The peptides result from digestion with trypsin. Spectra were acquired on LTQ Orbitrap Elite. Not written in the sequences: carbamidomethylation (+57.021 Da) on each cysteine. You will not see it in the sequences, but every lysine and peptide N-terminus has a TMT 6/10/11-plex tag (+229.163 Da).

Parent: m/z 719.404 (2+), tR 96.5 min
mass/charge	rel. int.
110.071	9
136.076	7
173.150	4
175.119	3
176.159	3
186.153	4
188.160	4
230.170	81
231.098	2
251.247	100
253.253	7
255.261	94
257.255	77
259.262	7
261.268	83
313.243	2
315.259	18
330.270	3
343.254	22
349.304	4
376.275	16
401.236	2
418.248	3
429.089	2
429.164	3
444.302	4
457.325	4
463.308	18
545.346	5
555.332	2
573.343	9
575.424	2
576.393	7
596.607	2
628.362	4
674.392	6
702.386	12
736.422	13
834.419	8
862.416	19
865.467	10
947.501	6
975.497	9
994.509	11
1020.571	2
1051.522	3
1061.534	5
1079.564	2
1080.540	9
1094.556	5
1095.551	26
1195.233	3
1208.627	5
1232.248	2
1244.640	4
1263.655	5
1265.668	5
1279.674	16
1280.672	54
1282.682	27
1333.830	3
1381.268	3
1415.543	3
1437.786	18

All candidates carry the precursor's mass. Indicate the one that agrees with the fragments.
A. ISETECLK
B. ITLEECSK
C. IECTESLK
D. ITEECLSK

The peptide is ITEECLSK (D). For the b and y ions, the match counts are 3 for A, 7 for B, 5 for C and 13 for D.

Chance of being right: 99%
Peak annotations: cleaved tag (230.170), y7 (1095.551), b1 (343.254), b5 (862.416), a1 (315.259), y2 (463.308), y1 (376.275), y4 (736.422), b4 (702.386), y6 (994.509), y5 (865.467), b3 (573.343), b6 (975.497), a5 (834.419), y3 (576.393), a6 (947.501), a4 (674.392), a3 (545.346), b2 (444.302), b3-H2O (555.332)